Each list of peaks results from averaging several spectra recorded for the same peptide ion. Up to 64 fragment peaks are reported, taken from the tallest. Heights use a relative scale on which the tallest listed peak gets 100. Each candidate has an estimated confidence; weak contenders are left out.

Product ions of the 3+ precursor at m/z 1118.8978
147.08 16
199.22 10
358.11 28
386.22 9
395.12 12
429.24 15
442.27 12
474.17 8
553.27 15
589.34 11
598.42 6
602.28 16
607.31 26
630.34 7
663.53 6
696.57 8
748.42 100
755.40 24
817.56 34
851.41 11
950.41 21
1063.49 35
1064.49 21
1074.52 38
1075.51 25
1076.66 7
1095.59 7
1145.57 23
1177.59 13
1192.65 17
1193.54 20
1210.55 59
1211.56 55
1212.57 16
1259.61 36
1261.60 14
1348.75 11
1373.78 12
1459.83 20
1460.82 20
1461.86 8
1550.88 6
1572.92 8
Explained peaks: 147.08 = y1; 748.42 = y6; 1074.52 = y8; 1145.57 = y9; 1259.61 = y10; 630.34 = y10^2+; 1459.83 = y12; 1572.92 = y13; 358.11 = b3; 851.41 = b7; 950.41 = b8; 1063.49 = b9; 1210.55 = b10; 1550.88 = b14; 1192.65 = b10-H2O; 1193.54 = b10-NH3; 817.56 = b15-H2O^2+; 429.24 = a4; 1064.49 = b9 iso1; 1075.51 = y8 iso1; 1211.56 = b10 iso1; 1460.82 = y12 iso1
Top hit: ELDVPC(+57.02)HVLFPTAATMLSLNAYYPVYLEK (confidence 0.90)
Modifications: carbamidomethylation on C6; Formula: C156H236N34O44S2; Intensity explained: 71%

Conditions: Taxon: Zea mays. Precursor fragmentation: HCD. Fragments were measured at unit resolution, so match them within 0.5 m/z.